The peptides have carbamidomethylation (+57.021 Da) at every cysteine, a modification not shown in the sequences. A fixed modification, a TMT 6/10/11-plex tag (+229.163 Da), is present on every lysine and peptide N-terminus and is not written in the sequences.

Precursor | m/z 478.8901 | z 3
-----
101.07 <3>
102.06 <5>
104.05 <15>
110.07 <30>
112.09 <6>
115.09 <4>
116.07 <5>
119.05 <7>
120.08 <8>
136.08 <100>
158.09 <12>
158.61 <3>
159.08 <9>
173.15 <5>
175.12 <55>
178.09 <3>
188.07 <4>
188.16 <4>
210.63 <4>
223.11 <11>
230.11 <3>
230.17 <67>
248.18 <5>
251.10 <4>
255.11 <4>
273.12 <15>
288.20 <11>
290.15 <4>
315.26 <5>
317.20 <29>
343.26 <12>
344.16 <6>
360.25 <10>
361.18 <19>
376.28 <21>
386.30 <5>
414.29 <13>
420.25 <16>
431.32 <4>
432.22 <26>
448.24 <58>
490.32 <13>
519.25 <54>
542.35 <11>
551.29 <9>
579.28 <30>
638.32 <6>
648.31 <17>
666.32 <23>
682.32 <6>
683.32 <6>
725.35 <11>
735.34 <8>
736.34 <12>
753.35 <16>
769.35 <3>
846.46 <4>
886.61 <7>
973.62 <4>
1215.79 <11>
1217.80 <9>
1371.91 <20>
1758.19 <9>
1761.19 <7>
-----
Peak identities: 175.12 is y1 +R | 290.15 is y2 +D | 361.18 is y3 +A | 432.22 is y4 +A | 519.25 is y5 +S | 682.32 is y6 +Y | 769.35 is y7 +S | 317.20 is b1 +S | 448.24 is b2 +M | 579.28 is b3 +M | 666.32 is b4 +S | 753.35 is b5 +S | 158.09 is y1-NH3 | 273.12 is y2-NH3 | 344.16 is y3-NH3 | 648.31 is b4-H2O | 735.34 is b5-H2O | 420.25 is a2 | 551.29 is a3 | 638.32 is a4 | 725.35 is a5 | 159.08 is internal SA | 223.11 is internal SY-CO | 230.11 is internal SAA | 251.10 is internal SY | 104.05 is imm(M) | 112.09 is imm(R-NH3) | 136.08 is imm(Y) | 230.17 is whole tag
Best match: SMMSSYSAADR
Confidence in the match: 99%
Mods: only the fixed ones
Formula: C55[13C]4H96N15[15N]O21S2
Theoretical neutral mass: 1433.6482 Da
Precursor error: +0.2 ppm
Protein match: Protein SON (SON, P18583)
Protein's organism: Homo sapiens
Precursor neutral mass: 1433.648 Da
Order not fixed by the main ion series: none

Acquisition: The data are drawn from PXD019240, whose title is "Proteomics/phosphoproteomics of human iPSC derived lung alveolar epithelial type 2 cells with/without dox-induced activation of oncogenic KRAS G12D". The sample derives from Homo sapiens. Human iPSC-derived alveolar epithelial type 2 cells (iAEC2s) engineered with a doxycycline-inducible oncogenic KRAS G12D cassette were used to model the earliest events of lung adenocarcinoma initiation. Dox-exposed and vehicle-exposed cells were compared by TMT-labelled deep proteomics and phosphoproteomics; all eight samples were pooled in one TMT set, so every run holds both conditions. The protease here was trypsin. Instrument: Q Exactive HF-X. Processing: isotope clusters collapsed and converted to charge 1; other peaks left as measured.